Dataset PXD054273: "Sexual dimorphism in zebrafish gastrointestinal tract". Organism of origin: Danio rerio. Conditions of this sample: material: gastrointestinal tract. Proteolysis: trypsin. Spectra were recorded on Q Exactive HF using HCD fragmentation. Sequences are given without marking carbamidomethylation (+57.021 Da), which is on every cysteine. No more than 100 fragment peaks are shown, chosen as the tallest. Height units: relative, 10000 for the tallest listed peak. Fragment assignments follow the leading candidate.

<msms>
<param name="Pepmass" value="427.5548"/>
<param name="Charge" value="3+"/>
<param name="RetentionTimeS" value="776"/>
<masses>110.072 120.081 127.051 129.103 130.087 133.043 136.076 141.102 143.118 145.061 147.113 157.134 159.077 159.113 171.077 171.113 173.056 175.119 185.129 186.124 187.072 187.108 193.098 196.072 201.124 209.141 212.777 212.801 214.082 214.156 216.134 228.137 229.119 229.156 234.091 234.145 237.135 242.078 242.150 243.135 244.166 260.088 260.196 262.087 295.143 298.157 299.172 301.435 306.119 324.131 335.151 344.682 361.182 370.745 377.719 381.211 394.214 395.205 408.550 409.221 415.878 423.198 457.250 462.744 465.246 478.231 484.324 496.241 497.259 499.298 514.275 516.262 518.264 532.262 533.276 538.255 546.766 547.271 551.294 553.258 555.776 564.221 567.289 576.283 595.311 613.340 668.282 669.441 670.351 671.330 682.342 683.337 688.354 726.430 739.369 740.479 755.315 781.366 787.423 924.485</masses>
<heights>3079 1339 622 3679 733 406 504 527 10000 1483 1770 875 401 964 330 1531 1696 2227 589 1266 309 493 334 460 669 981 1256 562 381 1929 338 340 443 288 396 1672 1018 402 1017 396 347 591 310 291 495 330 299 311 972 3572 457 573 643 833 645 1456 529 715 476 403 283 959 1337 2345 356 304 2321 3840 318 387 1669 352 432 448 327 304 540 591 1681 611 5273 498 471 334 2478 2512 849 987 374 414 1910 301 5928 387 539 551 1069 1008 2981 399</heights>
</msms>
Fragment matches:
m/z 175.119: y1
m/z 551.294: y4
m/z 688.354: y5
m/z 344.682: y5++
m/z 787.423: y6
m/z 394.214: y6++
m/z 924.485: y7
m/z 462.744: y7++
m/z 555.776: y9++
m/z 408.550: y10+++
m/z 171.113: b2
m/z 228.137: b3
m/z 671.330: y5-NH3
m/z 518.264: y8-H2O++
m/z 546.766: y9-H2O++
m/z 143.118: a2
m/z 306.119: internal-GEH-H2O
m/z 324.131: internal-GEH
m/z 423.198: internal-GEHV
m/z 110.072: immonium H
m/z 120.081: immonium F
m/z 547.271: y9-H2O++ M+1
Plausible peptides:
1. GLGEHVHQTFR (very strong)
Molecular formula: C56H85N19O16 | Calculated mass: 1279.6422 Da | Matched intensity: 42% | Protein match: Sucrase-isomaltase, intestinal (si, A0AC58HWA7) | Residues: 228-238 | Taxon: Danio rerio | Measured neutral mass: 1279.643 Da | Termini: one end was not made by the enzyme